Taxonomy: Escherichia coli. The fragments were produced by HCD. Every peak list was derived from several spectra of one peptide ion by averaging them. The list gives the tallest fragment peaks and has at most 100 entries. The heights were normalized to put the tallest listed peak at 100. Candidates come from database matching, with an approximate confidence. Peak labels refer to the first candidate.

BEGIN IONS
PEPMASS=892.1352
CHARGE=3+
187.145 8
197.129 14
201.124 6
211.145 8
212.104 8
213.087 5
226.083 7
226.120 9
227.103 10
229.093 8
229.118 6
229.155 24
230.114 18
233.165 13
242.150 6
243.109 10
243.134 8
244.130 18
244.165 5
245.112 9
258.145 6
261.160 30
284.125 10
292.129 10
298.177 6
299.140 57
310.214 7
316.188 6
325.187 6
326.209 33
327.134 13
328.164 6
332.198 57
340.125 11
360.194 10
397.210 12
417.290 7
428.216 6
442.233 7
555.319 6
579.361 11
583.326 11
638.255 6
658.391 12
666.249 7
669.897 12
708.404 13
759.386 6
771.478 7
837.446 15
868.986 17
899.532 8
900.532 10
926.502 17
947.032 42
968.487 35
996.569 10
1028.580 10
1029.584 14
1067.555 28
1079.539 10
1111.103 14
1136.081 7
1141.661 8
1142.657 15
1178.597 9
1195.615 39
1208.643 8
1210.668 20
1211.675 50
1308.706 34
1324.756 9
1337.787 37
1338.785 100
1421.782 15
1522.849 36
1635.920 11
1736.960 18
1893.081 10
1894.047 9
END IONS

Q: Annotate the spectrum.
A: y4 = 579.361, y5 +E = 708.404, y6 +E = 837.446, y7 +M = 968.487, y8 +V = 1067.555, y9 +Q = 1195.615, y10 +L = 1308.706, y11 +L = 1421.782, y13 +IT = 1635.920, y14 +T = 1736.960, y14²⁺ = 868.986, y16²⁺ +GV = 947.032, y17²⁺ +V = 996.569, b2 +YY = 327.134, y9-NH3 = 1178.597, b5-NH3 = 666.249, a2 = 299.140, int(GVT) = 258.145, int(TIT-H2O) = 298.177, int(TIT) = 316.188, int(NNV) = 328.164

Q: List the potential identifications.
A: YYQNNVGVTITLLQVMEEYRIK (confidence 99%)

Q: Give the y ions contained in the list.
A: y4, y5, y6, y7, y8, y9, y10, y11, y13, y14, y16 and y17.

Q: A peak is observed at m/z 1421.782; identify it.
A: Assignment for m/z 1421.782: y11, i.e. the last 11 residues (LLQVMEEYRIK), charge 1+.